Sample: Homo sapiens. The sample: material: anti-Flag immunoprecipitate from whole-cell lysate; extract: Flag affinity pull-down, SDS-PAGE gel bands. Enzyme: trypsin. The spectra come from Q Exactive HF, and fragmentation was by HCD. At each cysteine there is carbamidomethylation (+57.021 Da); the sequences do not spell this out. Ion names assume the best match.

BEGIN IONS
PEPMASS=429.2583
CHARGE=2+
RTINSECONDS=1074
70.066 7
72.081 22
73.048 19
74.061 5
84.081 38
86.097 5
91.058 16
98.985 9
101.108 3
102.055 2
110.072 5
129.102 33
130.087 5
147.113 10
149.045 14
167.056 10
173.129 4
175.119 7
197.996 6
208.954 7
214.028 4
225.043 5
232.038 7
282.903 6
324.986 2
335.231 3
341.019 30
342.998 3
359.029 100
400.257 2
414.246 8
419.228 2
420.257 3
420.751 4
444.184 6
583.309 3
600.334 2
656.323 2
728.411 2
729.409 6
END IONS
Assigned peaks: 147.113 is y1, 729.409 is y6, 583.309 is b5, 129.102 is y1-H2O, 130.087 is y1-NH3, 101.108 is a1, 420.257 is p-H2O++, 420.751 is p-NH3++, 70.066 is imm. P, 84.081 is imm. K-NH3, 86.097 is imm. L/I, 102.055 is imm. E
Candidate: KPEDIKK 0.75 or KPVKEEK 0.15
More than one peptide fits the precursor and some of the fragments.